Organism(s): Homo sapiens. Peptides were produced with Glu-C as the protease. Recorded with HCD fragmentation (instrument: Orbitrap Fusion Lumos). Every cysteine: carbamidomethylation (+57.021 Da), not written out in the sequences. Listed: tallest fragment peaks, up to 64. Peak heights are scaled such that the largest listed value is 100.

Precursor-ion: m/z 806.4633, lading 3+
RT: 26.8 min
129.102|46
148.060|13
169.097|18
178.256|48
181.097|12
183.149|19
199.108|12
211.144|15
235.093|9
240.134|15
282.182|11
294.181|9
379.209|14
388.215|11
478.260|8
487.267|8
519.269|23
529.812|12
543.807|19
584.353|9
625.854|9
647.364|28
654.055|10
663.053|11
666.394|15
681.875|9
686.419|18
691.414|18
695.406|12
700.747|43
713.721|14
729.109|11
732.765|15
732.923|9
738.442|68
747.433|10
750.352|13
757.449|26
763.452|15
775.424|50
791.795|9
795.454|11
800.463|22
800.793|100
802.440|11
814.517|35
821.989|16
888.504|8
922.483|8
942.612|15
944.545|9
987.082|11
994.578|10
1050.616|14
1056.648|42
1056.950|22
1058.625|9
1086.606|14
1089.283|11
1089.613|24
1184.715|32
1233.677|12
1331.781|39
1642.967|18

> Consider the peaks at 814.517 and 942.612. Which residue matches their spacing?
A residue mass of 128.095, that of lysine (K), matches the observed gap of 128.095.

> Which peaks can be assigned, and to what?
148.06 [y1 +E], 686.42 [y6], 814.52 [y7 +K], 942.61 [y8 +K], 1056.65 [y9 +N], 1184.72 [y10 +Q], 1331.78 [y11 +F], 666.39 [y11^2], 1642.97 [y14 +PTI], 821.99 [y14^2], 519.27 [b4], 647.36 [b5 +K], 775.42 [b6 +Q], 388.22 [b6^2], 487.27 [b8^2 +PT], 1086.61 [b9 +I], 543.81 [b9^2], 1233.68 [b10 +F], 802.44 [b13^2 +QNK], 944.55 [b15^2 +KR], 1050.62 [b17^2 +VL], 584.35 [y10-NH3^2], 379.21 [b6-H2O^2], 478.26 [b8-H2O^2], 747.43 [a6], 800.46 [prec-H2O^3], 800.79 [prec-NH3^3], 181.10 [internal PT-H2O], 199.11 [internal PT]

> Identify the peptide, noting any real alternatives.
RAYQKQPTIFQNKKRVLLGE
Probability: 0.99
Alternatives: none close

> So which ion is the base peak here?
The identity of the m/z 800.793 peak is prec-NH3^3: the whole peptide after loss of ammonia.